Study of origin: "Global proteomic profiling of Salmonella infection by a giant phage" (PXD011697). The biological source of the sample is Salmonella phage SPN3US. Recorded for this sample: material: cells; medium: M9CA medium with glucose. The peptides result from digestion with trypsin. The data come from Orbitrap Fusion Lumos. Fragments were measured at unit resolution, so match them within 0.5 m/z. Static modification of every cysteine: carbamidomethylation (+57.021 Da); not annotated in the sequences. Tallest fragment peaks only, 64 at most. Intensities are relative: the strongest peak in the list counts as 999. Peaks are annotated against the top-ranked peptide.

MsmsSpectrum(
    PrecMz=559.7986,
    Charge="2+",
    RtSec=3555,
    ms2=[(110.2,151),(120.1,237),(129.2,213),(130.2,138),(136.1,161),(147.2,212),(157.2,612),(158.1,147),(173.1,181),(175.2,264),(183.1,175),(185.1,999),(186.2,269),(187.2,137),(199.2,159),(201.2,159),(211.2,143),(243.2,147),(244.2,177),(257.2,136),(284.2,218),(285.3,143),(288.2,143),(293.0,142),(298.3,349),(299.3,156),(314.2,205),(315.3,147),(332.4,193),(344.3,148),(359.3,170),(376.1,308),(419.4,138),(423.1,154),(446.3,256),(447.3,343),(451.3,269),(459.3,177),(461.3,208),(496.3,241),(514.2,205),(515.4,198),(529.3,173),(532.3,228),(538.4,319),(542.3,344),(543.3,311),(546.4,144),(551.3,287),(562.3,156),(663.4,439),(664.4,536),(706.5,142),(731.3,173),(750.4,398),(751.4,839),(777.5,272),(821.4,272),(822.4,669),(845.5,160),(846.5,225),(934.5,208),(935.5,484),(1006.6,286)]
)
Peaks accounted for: {"y1 +R": 175.2, "y2 +I": 288.2, "y3 +M(+31.99)": 451.3, "y5 +PD": 663.4, "y5++": 332.4, "y6 +S": 750.4, "y6++": 376.1, "y7 +A": 821.4, "y8 +L": 934.5, "b2 +IA": 185.1, "b3 +L": 298.3, "a2": 157.2}
Match: IALASPDM(+31.99)IR (highly likely)
Modified residues: dioxidation on M8 | Matched intensity: 27% | Residues whose order the peaks leave open: I1-A2, P6-D7